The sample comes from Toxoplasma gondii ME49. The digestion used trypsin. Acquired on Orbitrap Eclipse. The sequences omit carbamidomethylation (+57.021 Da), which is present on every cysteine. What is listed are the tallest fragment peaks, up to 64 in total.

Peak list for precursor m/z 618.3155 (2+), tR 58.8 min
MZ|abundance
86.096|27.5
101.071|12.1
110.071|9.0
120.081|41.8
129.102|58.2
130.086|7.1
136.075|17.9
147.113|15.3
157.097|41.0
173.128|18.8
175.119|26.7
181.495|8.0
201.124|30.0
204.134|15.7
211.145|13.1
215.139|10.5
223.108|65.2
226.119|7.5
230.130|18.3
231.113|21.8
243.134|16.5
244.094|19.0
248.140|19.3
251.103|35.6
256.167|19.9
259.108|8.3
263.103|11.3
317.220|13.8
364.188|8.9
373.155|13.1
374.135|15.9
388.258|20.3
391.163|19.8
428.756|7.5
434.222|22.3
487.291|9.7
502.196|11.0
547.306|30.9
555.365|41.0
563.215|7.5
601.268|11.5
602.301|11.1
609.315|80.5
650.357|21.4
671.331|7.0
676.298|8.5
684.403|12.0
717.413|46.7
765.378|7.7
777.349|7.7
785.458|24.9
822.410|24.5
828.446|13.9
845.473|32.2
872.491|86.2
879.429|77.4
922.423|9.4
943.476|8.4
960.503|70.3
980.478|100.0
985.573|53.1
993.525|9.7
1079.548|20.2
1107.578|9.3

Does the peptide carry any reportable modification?
Nope.

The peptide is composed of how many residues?
13 residues long.

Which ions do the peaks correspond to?
147.113 = y1+ | 204.134 = y2+ | 317.220 = y3+ | 388.258 = y4+ | 650.357 = y6+ | 765.378 = y7+ | 822.410 = y8+ | 879.429 = y9+ | 980.478 = y10+ | 1079.548 = y11+ | 157.097 = b2+ | 256.167 = b3+ | 130.086 = y1-NH3+ | 129.102 = a2+ | 609.315 = parent-H2O++ | 86.096 = Imm-L/I | 120.081 = Imm-F

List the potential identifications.
GVVTGGDFDALGK
How sure: 99%

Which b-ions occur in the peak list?
b2 and b3.

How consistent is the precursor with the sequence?
Calculated m/z: 618.3170; error: -2.4 ppm.

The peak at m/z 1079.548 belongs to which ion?
It is y11+ at m/z 1079.548: the last 11 residues (VTGGDFDALGK), charge 1+.

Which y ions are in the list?
y1, y2, y3, y4, y6, y7, y8, y9, y10 and y11.